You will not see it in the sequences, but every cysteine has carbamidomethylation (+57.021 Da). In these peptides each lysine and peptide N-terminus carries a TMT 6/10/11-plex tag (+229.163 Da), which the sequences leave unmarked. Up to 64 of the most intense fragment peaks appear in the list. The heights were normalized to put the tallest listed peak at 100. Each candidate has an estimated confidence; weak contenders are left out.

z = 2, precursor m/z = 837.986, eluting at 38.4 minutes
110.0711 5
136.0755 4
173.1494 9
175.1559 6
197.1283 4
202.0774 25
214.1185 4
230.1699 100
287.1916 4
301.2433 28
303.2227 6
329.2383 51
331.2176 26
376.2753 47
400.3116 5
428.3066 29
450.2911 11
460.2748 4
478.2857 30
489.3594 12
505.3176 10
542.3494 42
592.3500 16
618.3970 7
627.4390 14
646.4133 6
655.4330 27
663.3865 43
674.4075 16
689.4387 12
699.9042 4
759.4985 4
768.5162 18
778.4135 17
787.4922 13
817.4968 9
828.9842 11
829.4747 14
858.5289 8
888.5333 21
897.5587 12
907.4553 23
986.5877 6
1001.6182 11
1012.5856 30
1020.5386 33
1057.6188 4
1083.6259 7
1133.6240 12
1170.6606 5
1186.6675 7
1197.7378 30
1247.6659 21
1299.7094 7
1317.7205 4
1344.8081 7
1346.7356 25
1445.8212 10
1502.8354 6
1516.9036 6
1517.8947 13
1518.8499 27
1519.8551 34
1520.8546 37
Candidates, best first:
1. VVNILEDASEK, probability 99%
Modified residues: only the fixed ones
Monoisotopic mass: 1673.9605 Da
Share of listed intensity explained: 59%
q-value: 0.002
Protein match: Hemin-degrading factor (EU348_08910, A0A411DLP5)
Location: 231-241
Neutral mass: 1673.957 Da
Residues the ladder does not order: none
Annotated peaks: internal-VN (214.1185), whole tag (230.1699), a1+ (301.2433), b1+ (329.2383), y1+ (376.2753), a2+ (400.3116), b2+ (428.3066), y2+ (505.3176), b3+ (542.3494), y3+ (592.3500), a4+ (627.4390), b4+ (655.4330), y4+ (663.3865), b5+ (768.5162), y5+ (778.4135), parent-H2O++ (828.9842), parent-NH3++ (829.4747), b6+ (897.5587), y6+ (907.4553), b7+ (1012.5856), y7+ (1020.5386), b8+ (1083.6259), y8+ (1133.6240), b9+ (1170.6606), y9+ (1247.6659), b10+ (1299.7094), y10+ (1346.7356)

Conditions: Sample species: Chryseobacterium sp. P567. Sample details: strain: WX1; material: cells; time: 24 h; medium: doxycycline degradation medium. The digestion used trypsin. Acquisition details: instrument Orbitrap Exploris 480, fragmentation HCD.